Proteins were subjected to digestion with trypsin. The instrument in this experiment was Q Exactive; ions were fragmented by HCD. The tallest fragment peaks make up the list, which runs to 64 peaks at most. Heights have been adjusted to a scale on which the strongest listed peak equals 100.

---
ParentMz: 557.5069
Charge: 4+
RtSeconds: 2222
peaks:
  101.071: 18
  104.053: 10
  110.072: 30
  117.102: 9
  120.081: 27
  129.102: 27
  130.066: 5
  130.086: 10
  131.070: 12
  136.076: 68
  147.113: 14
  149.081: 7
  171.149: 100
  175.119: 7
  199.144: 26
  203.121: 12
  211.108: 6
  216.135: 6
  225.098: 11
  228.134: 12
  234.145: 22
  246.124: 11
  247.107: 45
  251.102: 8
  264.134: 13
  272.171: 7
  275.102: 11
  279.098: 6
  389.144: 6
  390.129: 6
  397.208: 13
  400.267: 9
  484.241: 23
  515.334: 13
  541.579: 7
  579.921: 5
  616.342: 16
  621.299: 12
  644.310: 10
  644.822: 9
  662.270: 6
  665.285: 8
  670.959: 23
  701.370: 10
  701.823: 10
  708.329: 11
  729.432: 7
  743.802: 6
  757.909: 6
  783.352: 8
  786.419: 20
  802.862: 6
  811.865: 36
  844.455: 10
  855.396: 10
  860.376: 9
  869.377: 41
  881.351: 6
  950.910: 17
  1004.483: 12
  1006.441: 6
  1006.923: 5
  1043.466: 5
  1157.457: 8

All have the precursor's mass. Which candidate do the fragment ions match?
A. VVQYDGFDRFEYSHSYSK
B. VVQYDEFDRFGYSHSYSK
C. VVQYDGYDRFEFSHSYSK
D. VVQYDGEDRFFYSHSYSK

The answer is VVQYDGYDRFEFSHSYSK, option C. Matching the b and y ions to the spectrum gives 14 for A, 13 for B, 16 for C and 14 for D.

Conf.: 99%
Fragment matches:
171.149 a(2)+
136.076 Imm-Y
869.377 y(14)++
811.865 y(13)++
110.072 Imm-H
129.102 y(1)-H2O+
120.081 Imm-F
199.144 b(2)+
484.241 y(4)+
234.145 y(2)+
101.071 Imm-Q
950.910 y(15)++
147.113 y(1)+
397.208 y(3)+
228.134 VQ internal
621.299 y(5)+
708.329 y(6)+
225.098 SH internal
644.310 y(10)++
701.823 y(11)++
855.396 y(7)+
130.086 y(1)-NH3+
860.376 y(14)-H2O++
251.102 SY internal
783.352 y(12)++
541.579 y(13)+++
216.135 y(2)-H2O+
802.862 y(13)-H2O++
279.098 YD internal
579.921 y(14)+++